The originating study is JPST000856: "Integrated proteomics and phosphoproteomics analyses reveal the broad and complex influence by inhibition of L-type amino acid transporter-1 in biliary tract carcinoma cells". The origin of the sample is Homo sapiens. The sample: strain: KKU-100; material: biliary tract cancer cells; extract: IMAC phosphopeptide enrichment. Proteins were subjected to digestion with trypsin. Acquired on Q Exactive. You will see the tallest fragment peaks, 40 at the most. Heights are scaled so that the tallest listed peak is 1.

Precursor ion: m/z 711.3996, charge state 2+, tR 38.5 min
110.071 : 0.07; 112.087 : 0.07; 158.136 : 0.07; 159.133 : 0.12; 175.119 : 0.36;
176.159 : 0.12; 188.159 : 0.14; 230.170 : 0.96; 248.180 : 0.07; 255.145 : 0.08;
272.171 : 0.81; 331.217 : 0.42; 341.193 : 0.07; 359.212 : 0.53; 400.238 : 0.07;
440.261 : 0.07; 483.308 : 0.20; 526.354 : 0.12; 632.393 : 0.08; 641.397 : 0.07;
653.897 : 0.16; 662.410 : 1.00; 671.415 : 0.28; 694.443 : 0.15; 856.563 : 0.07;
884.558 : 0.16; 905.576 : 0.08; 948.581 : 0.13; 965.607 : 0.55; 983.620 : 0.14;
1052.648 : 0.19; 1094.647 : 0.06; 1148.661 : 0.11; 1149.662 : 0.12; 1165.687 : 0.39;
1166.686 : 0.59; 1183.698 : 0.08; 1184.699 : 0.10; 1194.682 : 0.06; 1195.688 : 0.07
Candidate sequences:
* (+229.16)-EPAK(+229.16)VS(+79.97)PR (0.99)
Modifications: a TMT 6/10/11-plex tag on the N-terminus, a TMT 6/10/11-plex tag on K4 and phosphorylation on S6; Molecular formula: C54[13C]8H107N14[15N]2O19P; Calculated mass: 1420.7845 Da; Error: +0.1 ppm; Intensity explained: 64%; Cleavages seen: 5 of 7; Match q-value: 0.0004; Protein match: Synaptopodin (SYNPO, Q8N3V7); Position in protein: 823-830; Protein's organism: Homo sapiens; Order not fixed by the main ion series: P2-K4
Interpreted peaks: 112.087 [imm R-NH3] | 175.119 [y1] | 230.170 [intact tag] | 255.145 [y2-NH3] | 272.171 [y2] | 331.217 [a1] | 341.193 [y3-H3PO4] | 359.212 [b1] | 440.261 [y4-H3PO4] | 483.308 [b5-H2O^2] | 526.354 [internal PAK(+229.16)] | 662.410 [precursor-H3PO4^2] | 856.563 [a4] | 884.558 [b4] | 965.607 [b5-H2O] | 983.620 [b5] | 1052.648 [b6-H3PO4]